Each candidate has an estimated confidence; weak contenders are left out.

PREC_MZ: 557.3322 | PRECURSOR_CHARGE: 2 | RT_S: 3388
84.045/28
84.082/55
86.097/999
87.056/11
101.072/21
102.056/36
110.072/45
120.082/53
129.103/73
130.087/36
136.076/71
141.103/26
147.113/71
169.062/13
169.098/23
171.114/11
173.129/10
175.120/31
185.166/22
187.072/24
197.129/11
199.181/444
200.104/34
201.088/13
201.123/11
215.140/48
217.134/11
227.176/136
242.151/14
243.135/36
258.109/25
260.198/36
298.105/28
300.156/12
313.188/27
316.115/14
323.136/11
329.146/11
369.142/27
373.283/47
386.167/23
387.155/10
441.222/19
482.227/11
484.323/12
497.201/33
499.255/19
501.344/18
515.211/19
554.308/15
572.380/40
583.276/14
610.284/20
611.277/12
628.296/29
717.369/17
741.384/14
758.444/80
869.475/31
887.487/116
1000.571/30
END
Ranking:
- ILEGEAQLLK, confident, 99%
Precursor mass error: +5.1 ppm | Share of listed intensity explained: 82% | Bond coverage: 8 of 9 | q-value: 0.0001 | From protein: Similar to catabolite gene activator (CAMP receptor protein, cAMP-regulatory protein) (crp, Q1PVG3) | Position in protein: 25-34 | Measured neutral mass: 1112.650 Da | Residues the ladder does not order: G4-E5
Fragment assignments: 84.045 immonium E-H2O; 84.082 immonium K-NH3; 86.097 immonium L/I; 101.072 immonium Q; 102.056 immonium E; 129.103 y1-H2O; 130.087 y1-NH3; 147.113 y1; 169.062 int. EG-H2O; 187.072 int. EG; 199.181 a2; 200.104 int. AQ; 201.088 int. EA; 215.140 int. LE-CO; 227.176 b2; 242.151 int. QL; 243.135 int. LE; 258.109 int. GEA; 260.198 y2; 298.105 int. EGE-H2O; 300.156 int. LEG; 313.188 int. AQL; 316.115 int. EGE; 329.146 int. EAQ; 373.283 y3; 386.167 int. GEAQ; 387.155 int. EGEA; 501.344 y4; 572.380 y5; 741.384 b7; 758.444 y7; 869.475 y8-H2O; 887.487 y8; 1000.571 y9

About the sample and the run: Species listed for the study: Candidatus Kuenenia stuttgartensis and Candidatus Brocadia sapporoensis. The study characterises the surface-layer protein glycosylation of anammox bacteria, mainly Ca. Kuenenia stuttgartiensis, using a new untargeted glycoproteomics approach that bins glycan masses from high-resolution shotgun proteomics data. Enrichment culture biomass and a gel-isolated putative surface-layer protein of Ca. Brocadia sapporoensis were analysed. Sample conditions: material: enrichment culture biomass. The protease here was trypsin. Instrument = Q Exactive; fragmentation = HCD.